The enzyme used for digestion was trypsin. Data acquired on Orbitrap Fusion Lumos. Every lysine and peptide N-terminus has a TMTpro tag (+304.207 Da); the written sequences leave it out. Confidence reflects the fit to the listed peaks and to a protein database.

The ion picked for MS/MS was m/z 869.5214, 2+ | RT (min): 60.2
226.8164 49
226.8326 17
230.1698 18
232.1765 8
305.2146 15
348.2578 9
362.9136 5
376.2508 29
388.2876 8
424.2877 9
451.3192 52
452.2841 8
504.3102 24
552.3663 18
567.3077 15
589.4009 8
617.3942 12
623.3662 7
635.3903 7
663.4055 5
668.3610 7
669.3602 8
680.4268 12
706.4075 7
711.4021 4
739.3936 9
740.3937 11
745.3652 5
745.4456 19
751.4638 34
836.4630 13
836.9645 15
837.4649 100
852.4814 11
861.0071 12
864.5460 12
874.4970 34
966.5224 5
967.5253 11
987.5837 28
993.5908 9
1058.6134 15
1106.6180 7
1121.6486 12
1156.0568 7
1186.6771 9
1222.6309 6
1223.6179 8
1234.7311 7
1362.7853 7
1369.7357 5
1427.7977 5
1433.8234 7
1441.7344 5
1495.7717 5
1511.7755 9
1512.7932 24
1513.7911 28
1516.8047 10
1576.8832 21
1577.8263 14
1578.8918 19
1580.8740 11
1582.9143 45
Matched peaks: 305.2146 [tag ion] | 348.2578 [a1] | 376.2508 [b1] | 451.3192 [y1] | 504.3102 [b2] | 552.3663 [y2] | 589.4009 [a3] | 617.3942 [b3] | 663.4055 [y3-NH3] | 680.4268 [y3] | 745.4456 [b4] | 751.4638 [y4] | 861.0071 [precursor-NH3 2+] | 864.5460 [y5] | 874.4970 [b5] | 987.5837 [b6] | 993.5908 [y6] | 1058.6134 [b7] | 1121.6486 [y7] | 1186.6771 [b8] | 1234.7311 [y8] | 1362.7853 [y9]
Plausible peptides:
* AQLQEIAQTK (very strong)
PTMs: only the fixed ones; Formula: C64[13C]14H134N16[15N]4O23; Theoretical neutral mass: 1737.0282 Da; Mass error: +0.0 ppm; Share of listed intensity explained: 39%; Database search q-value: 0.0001; Stretches of unproven order: none
Probable second peptide in the scan: FDTALNM[Oxidation]GDK, 2+, precursor 868.46. Ions: 567.3077 [b2] | 623.3662 [y3] | 668.3610 [b3] | 739.3936 [b4] | 852.4814 [b5] | 966.5224 [b6]